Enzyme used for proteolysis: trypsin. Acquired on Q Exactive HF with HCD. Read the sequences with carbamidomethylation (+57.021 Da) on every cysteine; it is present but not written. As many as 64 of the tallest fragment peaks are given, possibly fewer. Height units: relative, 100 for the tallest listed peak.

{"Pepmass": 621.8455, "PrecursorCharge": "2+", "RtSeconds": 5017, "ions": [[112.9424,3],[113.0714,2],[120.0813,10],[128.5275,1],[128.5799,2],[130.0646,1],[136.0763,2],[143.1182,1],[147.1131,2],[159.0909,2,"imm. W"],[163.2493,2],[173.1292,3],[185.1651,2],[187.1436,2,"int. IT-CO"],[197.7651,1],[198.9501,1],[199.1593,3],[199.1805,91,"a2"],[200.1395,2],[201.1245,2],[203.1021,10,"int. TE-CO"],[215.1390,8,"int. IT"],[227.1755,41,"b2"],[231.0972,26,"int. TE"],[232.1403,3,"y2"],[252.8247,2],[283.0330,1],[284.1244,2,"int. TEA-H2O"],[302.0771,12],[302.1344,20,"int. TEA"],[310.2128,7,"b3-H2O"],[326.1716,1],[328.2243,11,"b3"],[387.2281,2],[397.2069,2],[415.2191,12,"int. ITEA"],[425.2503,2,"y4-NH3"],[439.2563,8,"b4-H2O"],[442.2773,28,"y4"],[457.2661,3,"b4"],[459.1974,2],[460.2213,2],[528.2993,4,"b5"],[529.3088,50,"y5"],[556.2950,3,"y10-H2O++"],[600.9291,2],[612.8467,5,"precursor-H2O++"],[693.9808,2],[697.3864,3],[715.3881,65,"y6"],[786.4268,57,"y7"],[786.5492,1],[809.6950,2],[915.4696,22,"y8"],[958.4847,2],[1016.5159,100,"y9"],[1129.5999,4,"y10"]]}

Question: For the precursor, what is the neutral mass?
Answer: A neutral mass of 1241.676 Da follows from (m/z − 1.00728) × 2.

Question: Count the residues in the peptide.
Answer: Number of residues: 11.

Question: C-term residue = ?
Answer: The residue is arginine (R).

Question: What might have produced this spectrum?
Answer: {"IITEAWSPLGR": 0.99}